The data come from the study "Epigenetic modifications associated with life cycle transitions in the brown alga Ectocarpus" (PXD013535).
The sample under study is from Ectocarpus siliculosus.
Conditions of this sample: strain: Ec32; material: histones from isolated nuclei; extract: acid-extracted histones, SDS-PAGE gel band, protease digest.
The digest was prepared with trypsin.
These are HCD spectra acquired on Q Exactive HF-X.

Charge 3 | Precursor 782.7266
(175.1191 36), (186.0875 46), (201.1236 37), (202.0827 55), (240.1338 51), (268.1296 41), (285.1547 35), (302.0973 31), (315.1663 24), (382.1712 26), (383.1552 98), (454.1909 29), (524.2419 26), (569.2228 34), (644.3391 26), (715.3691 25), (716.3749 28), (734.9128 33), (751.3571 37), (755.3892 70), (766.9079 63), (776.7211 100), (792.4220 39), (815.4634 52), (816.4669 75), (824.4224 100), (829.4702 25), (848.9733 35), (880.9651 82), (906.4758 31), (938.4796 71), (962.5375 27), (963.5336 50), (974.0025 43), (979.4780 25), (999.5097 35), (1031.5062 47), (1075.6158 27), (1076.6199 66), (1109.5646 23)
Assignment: QGVDADIN[Deamidated]GLRQVLDNLTM[Oxidation]EK
Posterior probability: 98%
Other contenders: nothing close
PTMs: deamidation on N8 and oxidation on M19 | Formula: C97H164N28O37S | Theoretical neutral mass: 2345.1533 Da | Mass error: +2.0 ppm | Protein's organism: Homo sapiens | Measured neutral mass: 2345.158 Da | Residues the ladder does not order: G9-V13, L14-D15, N16-L17, T18-K21
Fragment matches: 524.2419 is y4; 751.3571 is y6; 979.4780 is y8; 766.9079 is y13(2+); 824.4224 is y14(2+); 880.9651 is y15(2+); 938.4796 is y16(2+); 974.0025 is y17(2+); 1031.5062 is y18(2+); 1109.5646 is y20(2+); 186.0875 is b2; 285.1547 is b3; 734.9128 is y13-64(2+); 792.4220 is y14-64(2+); 906.4758 is y16-64(2+); 999.5097 is y18-64(2+); 268.1296 is b3-17; 382.1712 is b4-18; 383.1552 is b4-17; 454.1909 is b5-17; 569.2228 is b6-17; 776.7211 is p-18(3+); 302.0973 is int. DAD